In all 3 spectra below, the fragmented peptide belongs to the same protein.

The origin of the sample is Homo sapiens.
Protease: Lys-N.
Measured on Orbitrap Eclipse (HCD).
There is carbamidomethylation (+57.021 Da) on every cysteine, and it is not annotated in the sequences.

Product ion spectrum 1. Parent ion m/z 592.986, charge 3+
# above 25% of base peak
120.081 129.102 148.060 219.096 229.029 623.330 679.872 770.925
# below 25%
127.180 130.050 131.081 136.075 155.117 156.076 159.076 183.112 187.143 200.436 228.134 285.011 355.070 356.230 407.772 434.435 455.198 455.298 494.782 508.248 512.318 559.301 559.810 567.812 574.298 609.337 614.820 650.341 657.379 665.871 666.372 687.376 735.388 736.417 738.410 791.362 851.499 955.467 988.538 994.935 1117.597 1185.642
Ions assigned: 148.06 [y(1) +E] | 219.10 [y(2) +A] | 356.23 [b(4)] | 455.30 [b(5) +V] | 512.32 [b(6) +G] | 738.41 [b(8) +PE] | 851.50 [b(9) +L] | 494.78 [b(10)(2+) +H] | 1117.60 [b(11) +E] | 559.30 [b(11)(2+)] | 623.33 [b(12)(2+) +Q] | 679.87 [b(13)(2+) +L] | 736.42 [b(14)(2+) +L] | 130.05 [y(1)-18] | 183.11 [b(2)-17] | 120.08 [b(3)-18(2+)] | 614.82 [b(12)-17(2+)] | 770.93 [b(15)-18(2+)] | 131.08 [internal SA-28] | 159.08 [internal SA] | 228.13 [internal AGV] | 508.25 [internal LHEQ]
Call: KAGVVGPELHEQLLSAE (high)

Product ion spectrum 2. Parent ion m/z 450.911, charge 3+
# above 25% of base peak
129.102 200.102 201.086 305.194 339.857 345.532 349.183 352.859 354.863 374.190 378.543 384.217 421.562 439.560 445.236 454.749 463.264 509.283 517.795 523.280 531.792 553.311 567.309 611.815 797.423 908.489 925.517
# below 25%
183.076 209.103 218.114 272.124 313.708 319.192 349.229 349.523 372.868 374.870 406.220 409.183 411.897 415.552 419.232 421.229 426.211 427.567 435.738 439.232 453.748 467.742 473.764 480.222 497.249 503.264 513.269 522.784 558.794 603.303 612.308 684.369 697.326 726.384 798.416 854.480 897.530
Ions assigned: 218.11 [y(2) +QA] | 426.21 [y(4) +HA] | 497.25 [y(5) +A] | 697.33 [y(7) +AE] | 611.82 [y(11)(2+)] | 854.48 [b(7)] | 925.52 [b(8) +A] | 463.26 [b(8)(2+)] | 531.79 [b(9)(2+) +H] | 567.31 [b(10)(2+) +A] | 200.10 [y(2)-18] | 201.09 [y(2)-17] | 272.12 [y(3)-17] | 409.18 [y(4)-17] | 480.22 [y(5)-17] | 603.30 [y(11)-17(2+)] | 319.19 [b(5)-17(2+)] | 419.23 [b(7)-17(2+)] | 908.49 [b(8)-17] | 454.75 [b(8)-17(2+)] | 522.78 [b(9)-18(2+)] | 523.28 [b(9)-17(2+)] | 558.79 [b(10)-17(2+)] | 897.53 [a(8)] | 445.24 [p-17(3+)]
Call: KQRQLAEAHAQA (high)

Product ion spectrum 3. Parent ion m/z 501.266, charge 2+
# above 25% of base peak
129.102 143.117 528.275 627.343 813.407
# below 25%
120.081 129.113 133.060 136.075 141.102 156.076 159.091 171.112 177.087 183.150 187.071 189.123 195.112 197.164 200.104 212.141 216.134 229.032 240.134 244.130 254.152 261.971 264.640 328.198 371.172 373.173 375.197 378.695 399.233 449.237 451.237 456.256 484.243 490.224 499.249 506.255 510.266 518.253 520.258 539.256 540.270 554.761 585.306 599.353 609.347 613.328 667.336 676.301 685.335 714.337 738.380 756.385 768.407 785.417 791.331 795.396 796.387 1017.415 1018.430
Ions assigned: 189.12 [y(2) +LG] | 328.20 [b(3) +KAQ] | 399.23 [b(4) +A] | 528.28 [b(5) +E] | 264.64 [b(5)(2+)] | 627.34 [b(6) +V] | 756.39 [b(7) +E] | 378.70 [b(7)(2+)] | 813.41 [b(8) +G] | 171.11 [y(2)-18] | 510.27 [b(5)-18] | 738.38 [b(7)-18] | 795.40 [b(8)-18] | 796.39 [b(8)-17] | 785.42 [a(8)]
Call: KAQAEVEGLG (high)
Looks chimeric with: KIKDPDASKPEDWDERA (4+, m/z 500.75): 375.20 [y(3)] | 490.22 [y(4)] | 676.30 [y(5)] | 791.33 [y(6)] | 1017.42 [y(8)]

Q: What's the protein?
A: Plectin (PLEC, Q15149).